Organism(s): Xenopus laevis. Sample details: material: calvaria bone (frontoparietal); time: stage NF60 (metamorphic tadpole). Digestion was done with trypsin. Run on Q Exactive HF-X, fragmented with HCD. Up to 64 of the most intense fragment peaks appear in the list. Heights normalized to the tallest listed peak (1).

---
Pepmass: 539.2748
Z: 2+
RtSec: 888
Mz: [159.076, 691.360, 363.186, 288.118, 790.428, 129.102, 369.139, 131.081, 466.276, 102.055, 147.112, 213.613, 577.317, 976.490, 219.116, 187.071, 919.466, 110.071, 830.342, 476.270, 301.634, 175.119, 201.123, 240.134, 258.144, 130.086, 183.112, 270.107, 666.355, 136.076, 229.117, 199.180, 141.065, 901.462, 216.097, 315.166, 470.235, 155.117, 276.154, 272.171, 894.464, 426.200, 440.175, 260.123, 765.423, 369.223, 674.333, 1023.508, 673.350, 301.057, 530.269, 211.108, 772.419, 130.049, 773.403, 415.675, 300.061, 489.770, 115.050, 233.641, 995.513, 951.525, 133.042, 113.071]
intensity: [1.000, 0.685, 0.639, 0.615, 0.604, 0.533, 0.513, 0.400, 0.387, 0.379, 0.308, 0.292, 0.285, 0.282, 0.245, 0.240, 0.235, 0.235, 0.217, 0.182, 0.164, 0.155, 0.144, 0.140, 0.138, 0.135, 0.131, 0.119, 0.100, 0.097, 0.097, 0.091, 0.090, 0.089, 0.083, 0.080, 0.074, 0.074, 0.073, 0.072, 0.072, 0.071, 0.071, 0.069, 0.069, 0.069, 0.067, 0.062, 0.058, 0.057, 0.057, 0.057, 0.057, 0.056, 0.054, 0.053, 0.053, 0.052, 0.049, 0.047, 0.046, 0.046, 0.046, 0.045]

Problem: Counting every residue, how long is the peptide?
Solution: 10 amino acid residues.

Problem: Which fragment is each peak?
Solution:
147.112	y1 +K
276.154	y2 +E
363.186	y3 +S
476.270	y4 +I
577.317	y5 +T
691.360	y6 +N
790.428	y7 +V
919.466	y8 +E
976.490	y9 +G
159.076	b2 +TG
288.118	b3 +E
129.102	y1-H2O
130.086	y1-NH3
258.144	y2-H2O
673.350	y6-H2O
674.333	y6-NH3
772.419	y7-H2O
773.403	y7-NH3
901.462	y8-H2O
141.065	b2-H2O
270.107	b3-H2O
131.081	a2
260.123	a3
530.269	precursor-H2O++
183.112	internal IS-H2O
187.071	internal GE
201.123	internal IS
211.108	internal EV-H2O
216.097	internal NT
229.117	internal EV
315.166	internal VNT
102.055	Imm-E

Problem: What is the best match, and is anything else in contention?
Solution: TGEVNTISEK, probability 99%

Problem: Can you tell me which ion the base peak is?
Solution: The ion observed at m/z 159.076 is b2. It represents the first 2 residues (TG), charge 1+.